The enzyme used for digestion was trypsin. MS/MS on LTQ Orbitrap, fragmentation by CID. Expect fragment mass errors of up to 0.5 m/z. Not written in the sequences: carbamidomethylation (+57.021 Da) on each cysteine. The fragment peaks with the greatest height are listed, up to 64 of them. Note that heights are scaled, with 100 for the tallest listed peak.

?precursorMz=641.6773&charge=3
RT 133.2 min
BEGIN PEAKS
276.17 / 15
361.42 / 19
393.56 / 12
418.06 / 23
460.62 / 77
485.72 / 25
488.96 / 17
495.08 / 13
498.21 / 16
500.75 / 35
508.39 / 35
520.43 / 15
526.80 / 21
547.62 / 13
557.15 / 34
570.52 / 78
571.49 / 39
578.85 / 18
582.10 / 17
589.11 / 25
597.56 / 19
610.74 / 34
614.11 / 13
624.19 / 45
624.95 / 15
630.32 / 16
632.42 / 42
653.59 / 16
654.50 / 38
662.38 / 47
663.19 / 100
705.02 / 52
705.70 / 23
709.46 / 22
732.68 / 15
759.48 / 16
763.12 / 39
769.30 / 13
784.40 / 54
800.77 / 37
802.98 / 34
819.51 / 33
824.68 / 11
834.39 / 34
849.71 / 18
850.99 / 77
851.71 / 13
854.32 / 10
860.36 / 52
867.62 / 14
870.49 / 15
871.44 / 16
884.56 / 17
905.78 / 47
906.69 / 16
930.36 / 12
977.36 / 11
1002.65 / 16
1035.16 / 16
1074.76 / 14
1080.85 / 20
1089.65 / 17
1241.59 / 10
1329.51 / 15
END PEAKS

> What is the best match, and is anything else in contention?
GFNPVVAVSFAWTSAIEK (high, 99%)

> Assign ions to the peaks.
570.52 y10++, 460.62 y4, 784.40 b8, 860.36 y16++, 705.02 y13++, 905.78 y8, 834.39 y7, 802.98 y15++, 418.06 y7++, 526.80 y9++, 1089.65 b11, 871.44 b9, 906.69 y8 isotope, 276.17 y2, 732.68 b14++, 547.62 y5, 824.68 b16++

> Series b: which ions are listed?
b8, b9, b11, b14 and b16.